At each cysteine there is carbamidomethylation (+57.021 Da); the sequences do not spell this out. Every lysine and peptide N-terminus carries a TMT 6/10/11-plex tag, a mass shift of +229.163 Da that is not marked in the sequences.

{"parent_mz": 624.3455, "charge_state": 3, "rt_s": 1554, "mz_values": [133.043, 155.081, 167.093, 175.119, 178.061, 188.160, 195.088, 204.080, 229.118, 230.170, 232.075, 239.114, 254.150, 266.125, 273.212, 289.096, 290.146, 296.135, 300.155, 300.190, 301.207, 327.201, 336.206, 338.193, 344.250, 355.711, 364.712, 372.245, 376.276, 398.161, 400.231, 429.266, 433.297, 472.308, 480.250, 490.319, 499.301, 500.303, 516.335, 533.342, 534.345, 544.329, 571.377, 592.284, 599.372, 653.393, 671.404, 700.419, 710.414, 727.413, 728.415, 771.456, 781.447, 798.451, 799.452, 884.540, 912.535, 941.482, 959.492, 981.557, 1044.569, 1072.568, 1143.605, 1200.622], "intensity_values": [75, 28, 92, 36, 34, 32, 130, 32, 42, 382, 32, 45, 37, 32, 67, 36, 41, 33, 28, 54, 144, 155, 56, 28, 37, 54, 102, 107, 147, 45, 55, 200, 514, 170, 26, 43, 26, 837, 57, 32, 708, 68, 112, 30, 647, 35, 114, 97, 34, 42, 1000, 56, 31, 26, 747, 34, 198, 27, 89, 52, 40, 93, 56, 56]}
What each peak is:
376.276  y1 +K
433.297  y2 +G
534.345  y3 +T
671.404  y4 +H
336.206  y4²⁺
400.231  y6²⁺ +AG
959.492  y7 +C
480.250  y7²⁺
301.207  b1 +A
372.245  b2 +A
429.266  b3 +G
500.303  b4 +A
599.372  b5 +V
728.415  b6 +E
799.452  b7 +A
912.535  b8 +L
1072.568  b9 +C
1143.605  b10 +A
1200.622  b11 +G
516.335  y3-H2O
653.393  y4-H2O
327.201  y4-H2O²⁺
355.711  y5-H2O²⁺
941.482  y7-H2O
781.447  b7-H2O
273.212  a1
344.250  a2
472.308  a4
571.377  a5
700.419  a6
771.456  a7
884.540  a8
1044.569  a9
167.093  internal GH-CO
195.088  internal GH
204.080  internal CA-CO
229.118  internal VE
232.075  internal CA
239.114  internal HT
266.125  internal AGH
289.096  internal CAG
296.135  internal GHT
300.155  internal AVE
133.043  imm. C(cam)
230.170  tag ion
Proposed peptide: AAGAVEALCAGHTGK
Estimated probability: 0.99
Modifications: only the fixed ones; Elemental formula: C74[13C]8H137N21[15N]2O24S; Calculated monoisotopic mass: 1870.0137 Da; Precursor error: +0.5 ppm; Share of listed intensity explained: 91%; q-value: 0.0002; Species: Rattus norvegicus

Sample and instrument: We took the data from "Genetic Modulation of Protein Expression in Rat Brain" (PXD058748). Source organism: Rattus norvegicus. The sample: material: whole brain. Enzymatic digestion was performed using trypsin. Instrument: Orbitrap Fusion, HCD.